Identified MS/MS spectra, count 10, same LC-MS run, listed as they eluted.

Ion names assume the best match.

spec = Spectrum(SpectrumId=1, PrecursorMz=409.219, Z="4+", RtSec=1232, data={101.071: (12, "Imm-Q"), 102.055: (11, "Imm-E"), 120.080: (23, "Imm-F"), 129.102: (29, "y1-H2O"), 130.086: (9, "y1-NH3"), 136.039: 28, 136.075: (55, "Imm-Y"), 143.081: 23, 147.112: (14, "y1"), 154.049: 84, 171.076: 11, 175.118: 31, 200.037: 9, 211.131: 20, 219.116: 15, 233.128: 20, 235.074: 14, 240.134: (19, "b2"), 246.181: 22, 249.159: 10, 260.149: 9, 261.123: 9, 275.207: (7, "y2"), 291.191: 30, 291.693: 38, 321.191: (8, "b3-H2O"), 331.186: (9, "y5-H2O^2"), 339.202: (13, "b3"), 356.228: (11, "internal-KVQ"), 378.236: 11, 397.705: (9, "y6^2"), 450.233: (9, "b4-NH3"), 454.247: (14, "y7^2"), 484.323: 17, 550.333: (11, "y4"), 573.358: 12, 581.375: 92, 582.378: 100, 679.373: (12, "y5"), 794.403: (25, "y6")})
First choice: [Gln->pyro-Glu]-QKVQPYLDEFQKK - 99%
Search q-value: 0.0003

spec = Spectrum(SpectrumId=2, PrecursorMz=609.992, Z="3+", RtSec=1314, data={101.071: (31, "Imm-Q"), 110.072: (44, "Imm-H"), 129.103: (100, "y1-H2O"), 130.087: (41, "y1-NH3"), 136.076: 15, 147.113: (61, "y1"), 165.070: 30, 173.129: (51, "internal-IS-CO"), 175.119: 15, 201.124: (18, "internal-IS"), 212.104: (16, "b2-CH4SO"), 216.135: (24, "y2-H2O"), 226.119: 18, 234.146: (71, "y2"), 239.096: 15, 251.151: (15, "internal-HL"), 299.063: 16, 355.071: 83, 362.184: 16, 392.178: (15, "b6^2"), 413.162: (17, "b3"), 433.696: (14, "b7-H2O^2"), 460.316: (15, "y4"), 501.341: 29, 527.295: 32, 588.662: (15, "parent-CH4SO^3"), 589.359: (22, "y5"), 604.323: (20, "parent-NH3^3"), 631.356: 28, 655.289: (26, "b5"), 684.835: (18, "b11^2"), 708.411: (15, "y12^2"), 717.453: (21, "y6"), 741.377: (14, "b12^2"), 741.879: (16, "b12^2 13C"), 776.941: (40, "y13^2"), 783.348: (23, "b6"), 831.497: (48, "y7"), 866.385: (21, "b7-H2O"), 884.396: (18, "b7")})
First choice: M[Oxidation]QHLEQTLNKELISK - 99%
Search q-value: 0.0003

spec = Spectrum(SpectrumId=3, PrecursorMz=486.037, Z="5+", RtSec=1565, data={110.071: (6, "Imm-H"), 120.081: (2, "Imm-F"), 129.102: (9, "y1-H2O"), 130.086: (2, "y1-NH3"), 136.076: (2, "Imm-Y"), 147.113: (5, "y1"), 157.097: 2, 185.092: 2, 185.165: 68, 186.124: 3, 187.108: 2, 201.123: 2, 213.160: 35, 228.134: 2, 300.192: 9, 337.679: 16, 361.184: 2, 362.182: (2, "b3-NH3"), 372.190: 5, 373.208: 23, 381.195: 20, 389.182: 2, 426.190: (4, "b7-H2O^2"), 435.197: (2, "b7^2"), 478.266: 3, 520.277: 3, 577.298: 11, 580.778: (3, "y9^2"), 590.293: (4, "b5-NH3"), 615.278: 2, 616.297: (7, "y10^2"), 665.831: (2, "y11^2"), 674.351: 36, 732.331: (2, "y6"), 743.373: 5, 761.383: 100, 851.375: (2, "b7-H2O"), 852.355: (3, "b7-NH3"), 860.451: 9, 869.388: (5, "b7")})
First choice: QIHLDM[Oxidation]DINVAYKHEGDFHK - 90%
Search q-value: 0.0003; Organism: Mus musculus

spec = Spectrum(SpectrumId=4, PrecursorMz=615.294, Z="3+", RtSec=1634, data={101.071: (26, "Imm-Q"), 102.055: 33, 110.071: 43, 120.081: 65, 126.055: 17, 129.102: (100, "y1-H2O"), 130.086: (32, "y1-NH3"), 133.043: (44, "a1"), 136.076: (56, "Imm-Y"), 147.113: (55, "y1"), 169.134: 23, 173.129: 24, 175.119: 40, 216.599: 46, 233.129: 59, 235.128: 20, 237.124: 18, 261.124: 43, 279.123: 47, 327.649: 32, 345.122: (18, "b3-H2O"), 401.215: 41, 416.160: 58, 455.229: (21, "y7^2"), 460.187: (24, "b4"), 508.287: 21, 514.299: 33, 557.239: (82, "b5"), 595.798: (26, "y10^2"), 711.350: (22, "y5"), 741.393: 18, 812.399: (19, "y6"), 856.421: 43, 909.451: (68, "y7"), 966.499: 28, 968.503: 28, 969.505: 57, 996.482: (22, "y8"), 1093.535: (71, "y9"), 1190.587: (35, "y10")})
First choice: C[Carbamidomethyl]TTPPPPPSPTYQC[Carbamidomethyl]LK - 99%
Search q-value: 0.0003; Organism: Mus musculus

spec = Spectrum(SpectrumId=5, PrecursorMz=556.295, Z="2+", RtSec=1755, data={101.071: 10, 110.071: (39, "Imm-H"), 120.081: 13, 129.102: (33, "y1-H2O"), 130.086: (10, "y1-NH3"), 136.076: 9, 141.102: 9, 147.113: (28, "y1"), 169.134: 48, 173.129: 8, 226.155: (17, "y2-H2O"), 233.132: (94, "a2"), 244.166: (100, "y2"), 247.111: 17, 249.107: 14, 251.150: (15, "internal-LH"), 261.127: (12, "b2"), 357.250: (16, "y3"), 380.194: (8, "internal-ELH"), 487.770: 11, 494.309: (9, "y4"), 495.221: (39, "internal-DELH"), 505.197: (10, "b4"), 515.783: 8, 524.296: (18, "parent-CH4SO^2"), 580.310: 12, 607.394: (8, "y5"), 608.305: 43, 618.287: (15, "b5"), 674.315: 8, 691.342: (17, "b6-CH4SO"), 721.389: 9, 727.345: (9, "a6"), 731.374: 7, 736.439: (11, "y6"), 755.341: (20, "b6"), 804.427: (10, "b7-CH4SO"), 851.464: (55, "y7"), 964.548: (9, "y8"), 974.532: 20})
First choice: M[Oxidation]IDELHLPK - 99%
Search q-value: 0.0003; Organism: Mus musculus

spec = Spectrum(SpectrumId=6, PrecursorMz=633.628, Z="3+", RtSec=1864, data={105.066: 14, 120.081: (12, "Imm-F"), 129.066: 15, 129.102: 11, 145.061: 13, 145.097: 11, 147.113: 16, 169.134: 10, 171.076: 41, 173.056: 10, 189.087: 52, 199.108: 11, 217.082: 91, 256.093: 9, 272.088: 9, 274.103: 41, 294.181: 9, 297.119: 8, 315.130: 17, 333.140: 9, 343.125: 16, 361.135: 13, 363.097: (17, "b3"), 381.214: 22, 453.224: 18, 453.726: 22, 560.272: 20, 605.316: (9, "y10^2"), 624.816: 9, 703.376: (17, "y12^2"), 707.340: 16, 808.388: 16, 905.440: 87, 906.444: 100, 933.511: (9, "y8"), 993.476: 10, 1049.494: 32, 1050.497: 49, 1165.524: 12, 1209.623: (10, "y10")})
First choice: SC[Carbamidomethyl]DMPVFENSITKNTR - 90%
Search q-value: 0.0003

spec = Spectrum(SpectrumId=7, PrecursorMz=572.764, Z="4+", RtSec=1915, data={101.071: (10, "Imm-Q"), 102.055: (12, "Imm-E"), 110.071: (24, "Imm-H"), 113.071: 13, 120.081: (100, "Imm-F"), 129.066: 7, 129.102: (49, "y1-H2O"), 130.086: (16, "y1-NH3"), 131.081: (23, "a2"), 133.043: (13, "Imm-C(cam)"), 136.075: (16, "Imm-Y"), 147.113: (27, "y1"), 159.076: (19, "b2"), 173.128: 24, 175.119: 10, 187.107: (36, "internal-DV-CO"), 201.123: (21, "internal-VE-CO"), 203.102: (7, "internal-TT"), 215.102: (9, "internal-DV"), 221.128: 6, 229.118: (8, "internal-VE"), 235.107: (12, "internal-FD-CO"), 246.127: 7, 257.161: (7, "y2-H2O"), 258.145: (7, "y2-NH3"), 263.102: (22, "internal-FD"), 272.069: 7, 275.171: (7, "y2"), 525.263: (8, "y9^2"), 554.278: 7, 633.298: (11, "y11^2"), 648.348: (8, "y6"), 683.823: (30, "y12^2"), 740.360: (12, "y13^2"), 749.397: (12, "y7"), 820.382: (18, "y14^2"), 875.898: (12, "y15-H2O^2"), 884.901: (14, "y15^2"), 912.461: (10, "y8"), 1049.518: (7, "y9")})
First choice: GTFDVEC[Carbamidomethyl]LTTDHYTGGMKQK - 99%
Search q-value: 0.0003; Organism: Mus musculus

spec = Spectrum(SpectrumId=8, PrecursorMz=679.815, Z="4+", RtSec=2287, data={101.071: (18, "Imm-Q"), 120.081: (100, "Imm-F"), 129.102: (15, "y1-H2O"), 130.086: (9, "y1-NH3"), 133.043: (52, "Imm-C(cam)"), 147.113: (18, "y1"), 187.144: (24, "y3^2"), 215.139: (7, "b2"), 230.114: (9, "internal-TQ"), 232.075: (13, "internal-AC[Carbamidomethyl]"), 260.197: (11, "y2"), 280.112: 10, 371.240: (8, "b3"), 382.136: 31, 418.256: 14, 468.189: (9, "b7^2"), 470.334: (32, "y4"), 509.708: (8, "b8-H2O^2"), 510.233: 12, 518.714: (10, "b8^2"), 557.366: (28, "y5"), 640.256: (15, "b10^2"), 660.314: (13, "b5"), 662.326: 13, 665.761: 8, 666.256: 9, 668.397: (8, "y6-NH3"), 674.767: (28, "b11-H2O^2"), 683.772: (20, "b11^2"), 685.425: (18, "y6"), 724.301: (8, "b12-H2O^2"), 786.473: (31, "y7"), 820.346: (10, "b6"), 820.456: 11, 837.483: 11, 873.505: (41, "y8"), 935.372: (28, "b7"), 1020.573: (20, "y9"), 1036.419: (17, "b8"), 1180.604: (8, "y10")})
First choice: TLREC[Carbamidomethyl]C[Carbamidomethyl]DTQDSVAC[Carbamidomethyl]FSTQSPLLK - 99%
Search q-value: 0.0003; Organism: Mus musculus

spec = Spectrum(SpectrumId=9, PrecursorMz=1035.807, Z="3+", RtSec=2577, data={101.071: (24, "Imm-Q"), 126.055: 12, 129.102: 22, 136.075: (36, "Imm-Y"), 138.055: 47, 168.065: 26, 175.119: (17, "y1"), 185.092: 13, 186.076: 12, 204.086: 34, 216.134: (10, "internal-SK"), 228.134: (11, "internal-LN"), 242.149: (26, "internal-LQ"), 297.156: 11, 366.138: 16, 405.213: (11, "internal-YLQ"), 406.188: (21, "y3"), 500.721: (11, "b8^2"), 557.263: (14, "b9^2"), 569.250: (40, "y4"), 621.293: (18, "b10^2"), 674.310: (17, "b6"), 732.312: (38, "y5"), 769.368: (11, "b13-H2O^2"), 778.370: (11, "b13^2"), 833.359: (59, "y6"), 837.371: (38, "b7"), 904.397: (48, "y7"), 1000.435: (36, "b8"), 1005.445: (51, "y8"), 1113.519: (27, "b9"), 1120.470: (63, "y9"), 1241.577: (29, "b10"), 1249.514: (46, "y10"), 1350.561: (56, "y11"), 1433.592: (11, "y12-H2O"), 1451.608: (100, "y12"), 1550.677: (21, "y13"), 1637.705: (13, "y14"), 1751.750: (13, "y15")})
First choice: DTSKNQYYLQLNSVTTEDTATYYC[Carbamidomethyl]AR - 99%
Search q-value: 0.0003

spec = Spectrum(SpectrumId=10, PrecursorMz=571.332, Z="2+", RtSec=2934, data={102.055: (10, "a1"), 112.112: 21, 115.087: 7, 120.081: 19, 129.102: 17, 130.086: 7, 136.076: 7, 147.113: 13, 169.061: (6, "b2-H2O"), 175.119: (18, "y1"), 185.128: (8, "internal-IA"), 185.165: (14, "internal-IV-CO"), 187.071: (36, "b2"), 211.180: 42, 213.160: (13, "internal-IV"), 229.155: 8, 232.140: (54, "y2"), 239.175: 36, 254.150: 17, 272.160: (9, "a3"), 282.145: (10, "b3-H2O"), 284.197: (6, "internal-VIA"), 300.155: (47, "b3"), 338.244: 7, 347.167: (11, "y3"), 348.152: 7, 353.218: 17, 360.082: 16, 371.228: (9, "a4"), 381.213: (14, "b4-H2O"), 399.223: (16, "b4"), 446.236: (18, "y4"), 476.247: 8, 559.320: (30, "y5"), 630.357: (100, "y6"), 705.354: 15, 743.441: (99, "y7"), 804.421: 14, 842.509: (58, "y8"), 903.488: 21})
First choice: EGIVIALVDGR - 99%
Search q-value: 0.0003; Organism: Mus musculus

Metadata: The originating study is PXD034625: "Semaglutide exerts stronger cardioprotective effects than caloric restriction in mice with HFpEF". Organism(s): Mus musculus. Recorded for this sample: material: blood plasma. Cleavage enzyme: trypsin. The peptide ions were fragmented by HCD.